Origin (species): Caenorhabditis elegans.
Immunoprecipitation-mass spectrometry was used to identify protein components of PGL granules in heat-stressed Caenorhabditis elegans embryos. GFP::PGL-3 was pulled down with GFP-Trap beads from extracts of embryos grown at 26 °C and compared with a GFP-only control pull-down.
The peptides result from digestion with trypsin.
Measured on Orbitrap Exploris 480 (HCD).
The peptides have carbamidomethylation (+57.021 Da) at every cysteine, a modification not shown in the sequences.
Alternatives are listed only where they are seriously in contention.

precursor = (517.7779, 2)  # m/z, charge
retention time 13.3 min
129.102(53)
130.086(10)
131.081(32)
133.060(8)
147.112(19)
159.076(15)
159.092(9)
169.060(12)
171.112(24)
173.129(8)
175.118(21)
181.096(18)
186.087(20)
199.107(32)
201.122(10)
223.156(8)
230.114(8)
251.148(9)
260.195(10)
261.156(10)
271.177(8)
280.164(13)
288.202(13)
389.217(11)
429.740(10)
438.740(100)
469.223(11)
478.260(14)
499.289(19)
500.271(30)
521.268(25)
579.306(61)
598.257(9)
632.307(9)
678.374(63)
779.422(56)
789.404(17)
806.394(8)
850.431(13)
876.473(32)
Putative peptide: SAPTVTTTTR 0.99
Modifications: none
Molecular formula: C42H75N13O17
Calculated monoisotopic mass: 1033.5404 Da
Share of listed intensity explained: 60%
Cleavages seen: 6 of 9
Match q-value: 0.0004
Protein: Probable endochitinase (cht-1, Q11174)
Species: Caenorhabditis elegans
Precursor neutral mass: 1033.541 Da
Residues the ladder does not order: S1-A2
Peak annotations: 438.740: y8²⁺, 678.374: y6, 579.306: y5, 779.422: y7, 199.107: internal PT, 876.473: y8, 131.081: a2, 500.271: internal PTVTT, 171.112: internal PT-CO, 175.118: y1, 181.096: internal PT-H2O, 159.076: b2, 478.260: y4, 201.122: internal TV, 173.129: internal TV-CO